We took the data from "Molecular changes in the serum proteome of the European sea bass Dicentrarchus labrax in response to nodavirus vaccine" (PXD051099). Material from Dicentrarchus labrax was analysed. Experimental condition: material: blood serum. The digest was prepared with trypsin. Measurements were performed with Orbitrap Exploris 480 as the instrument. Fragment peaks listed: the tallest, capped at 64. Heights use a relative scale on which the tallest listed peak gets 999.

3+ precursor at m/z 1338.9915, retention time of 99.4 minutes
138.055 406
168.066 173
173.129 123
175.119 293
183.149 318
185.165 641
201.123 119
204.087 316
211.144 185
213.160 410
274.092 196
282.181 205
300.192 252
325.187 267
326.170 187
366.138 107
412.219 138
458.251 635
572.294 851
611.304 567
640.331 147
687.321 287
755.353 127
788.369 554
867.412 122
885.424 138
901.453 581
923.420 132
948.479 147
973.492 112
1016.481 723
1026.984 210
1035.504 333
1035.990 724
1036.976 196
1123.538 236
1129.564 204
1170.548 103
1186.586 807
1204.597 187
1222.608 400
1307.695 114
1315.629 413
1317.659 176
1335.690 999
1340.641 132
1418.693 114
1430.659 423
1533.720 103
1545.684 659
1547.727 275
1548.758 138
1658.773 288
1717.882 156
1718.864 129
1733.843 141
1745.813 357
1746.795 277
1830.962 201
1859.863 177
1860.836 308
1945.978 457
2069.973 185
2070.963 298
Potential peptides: {"VLSLDDNQLSHIPDGLLDPLNSLDDEGLDLTDNPWR": "confident"}
Formula: C174H272N46O63
Backbone bonds with an ion: 22 of 35
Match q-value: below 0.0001
From protein: LRRCT domain-containing protein (LOC127367924, A0A8C4H426)
Measured neutral mass: 4013.953 Da
Peaks accounted for: 175.119 = y1, 458.251 = y3, 572.294 = y4, 687.321 = y5, 788.369 = y6, 901.453 = y7, 1016.481 = y8, 1129.564 = y9, 1186.586 = y10, 1315.629 = y11, 1430.659 = y12, 1545.684 = y13, 1658.773 = y14, 1745.813 = y15, 2069.973 = y18, 1340.641 = y24 2+, 213.160 = b2, 300.192 = b3, 885.424 = b8, 1222.608 = b11, 1335.690 = b12, 1717.882 = b16, 1830.962 = b17, 1945.978 = b18, 973.492 = b18 2+, 1026.984 = y18-NH3 2+, 282.181 = b3-H2O, 1204.597 = b11-H2O, 1548.758 = b29-H2O 2+, 185.165 = a2, 1307.695 = a12, 173.129 = internal-LS-CO, 183.149 = internal-IP-CO, 201.123 = internal-LS, 211.144 = internal-IP, 325.187 = internal-PLN, 326.170 = internal-IPD, 412.219 = internal-PLNS, 611.304 = internal-PDGLLD, 640.331 = internal-PLNSLD, 2070.963 = y18 M+1